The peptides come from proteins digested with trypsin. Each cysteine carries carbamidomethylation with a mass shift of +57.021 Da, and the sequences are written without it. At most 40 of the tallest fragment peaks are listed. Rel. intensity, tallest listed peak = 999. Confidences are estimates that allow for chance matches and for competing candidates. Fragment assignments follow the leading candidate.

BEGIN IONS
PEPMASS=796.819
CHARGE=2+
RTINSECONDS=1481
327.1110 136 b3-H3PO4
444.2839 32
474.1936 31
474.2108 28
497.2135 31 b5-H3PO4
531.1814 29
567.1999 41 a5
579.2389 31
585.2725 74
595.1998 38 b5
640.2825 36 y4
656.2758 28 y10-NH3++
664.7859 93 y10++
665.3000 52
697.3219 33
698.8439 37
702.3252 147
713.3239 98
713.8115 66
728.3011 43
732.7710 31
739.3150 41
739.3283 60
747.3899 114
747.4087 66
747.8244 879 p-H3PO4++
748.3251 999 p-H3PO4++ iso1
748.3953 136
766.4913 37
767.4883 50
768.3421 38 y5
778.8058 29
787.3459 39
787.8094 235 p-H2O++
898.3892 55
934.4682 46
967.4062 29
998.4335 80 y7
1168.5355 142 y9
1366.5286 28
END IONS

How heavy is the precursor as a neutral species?
1591.623 Da, obtained as 2 × (m/z − 1.00728).

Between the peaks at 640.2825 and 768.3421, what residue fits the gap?
Here the gap is 128.0596, a match for glutamine (Q) with its residue mass of 128.0586.

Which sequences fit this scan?
S(+79.97)PCGLTEQY(+79.97)LHK, confident, 99%

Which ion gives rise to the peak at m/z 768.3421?
The peak at m/z 768.3421 belongs to y5, i.e. the last 5 residues (QYLHK), charge 1+.

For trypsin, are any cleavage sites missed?
No, none.

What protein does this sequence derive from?
Microtubule-associated protein 1A (MAP1A, P78559), residues 1172 to 1183.